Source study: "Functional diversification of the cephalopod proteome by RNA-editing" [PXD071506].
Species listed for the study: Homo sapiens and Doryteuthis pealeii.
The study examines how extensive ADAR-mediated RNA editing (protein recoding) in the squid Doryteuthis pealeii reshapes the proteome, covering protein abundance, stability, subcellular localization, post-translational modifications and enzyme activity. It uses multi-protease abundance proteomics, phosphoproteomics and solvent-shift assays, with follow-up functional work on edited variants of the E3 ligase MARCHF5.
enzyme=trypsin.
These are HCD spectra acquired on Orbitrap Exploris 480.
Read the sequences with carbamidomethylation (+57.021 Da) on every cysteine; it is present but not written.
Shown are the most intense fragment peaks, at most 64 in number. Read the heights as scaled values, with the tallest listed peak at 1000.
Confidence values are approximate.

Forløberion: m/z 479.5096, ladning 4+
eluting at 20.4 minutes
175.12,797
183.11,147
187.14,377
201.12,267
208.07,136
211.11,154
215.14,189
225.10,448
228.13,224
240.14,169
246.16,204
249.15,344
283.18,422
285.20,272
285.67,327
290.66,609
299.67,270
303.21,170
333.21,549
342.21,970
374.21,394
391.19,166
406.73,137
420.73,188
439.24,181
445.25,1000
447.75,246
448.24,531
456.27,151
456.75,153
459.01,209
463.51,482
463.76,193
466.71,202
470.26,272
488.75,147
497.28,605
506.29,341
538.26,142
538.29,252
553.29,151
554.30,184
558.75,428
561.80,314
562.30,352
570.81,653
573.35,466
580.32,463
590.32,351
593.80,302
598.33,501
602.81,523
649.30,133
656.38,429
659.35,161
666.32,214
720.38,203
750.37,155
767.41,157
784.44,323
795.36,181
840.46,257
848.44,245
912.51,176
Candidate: RKPDTIEVQQM(+15.99)KAQAR 99%
Modified residues: oxidation on M11; Molecular formula: C79H139N27O26S; Monoisotopic mass: 1914.0105 Da; Matched intensity: 59%; Backbone bonds with an ion: 13 of 15; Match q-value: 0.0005; Precursor neutral mass: 1914.009 Da; Order not fixed by the main ion series: R1-K2, P3-D4
Fragment ions: 445.25 is y4; 175.12 is y1; 570.81 is y10-CH4SO++; 290.66 is b5-H2O++; 497.28 is b4; 602.81 is y10++; 598.33 is b5; 463.51 is precursor-CH4SO++++; 573.35 is y5; 580.32 is b5-H2O; 656.38 is y6-CH4SO; 374.21 is y3; 187.14 is internal TI-CO; 249.15 is b4++; 506.29 is y9-CH4SO++; 784.44 is y7-CH4SO; 593.80 is y10-H2O++; 285.20 is b2; 470.26 is b8++; 299.67 is b5++; 840.46 is b7; 538.29 is y9++; 848.44 is y7; 228.13 is internal VQ; 246.16 is y2; 720.38 is y6; 463.76 is precursor-CH4SO++++ iso1; 215.14 is internal TI; 420.73 is b7++; 240.14 is b4-H2O++; 659.35 is y11++; 456.75 is y8-CH4SO++; 488.75 is y8++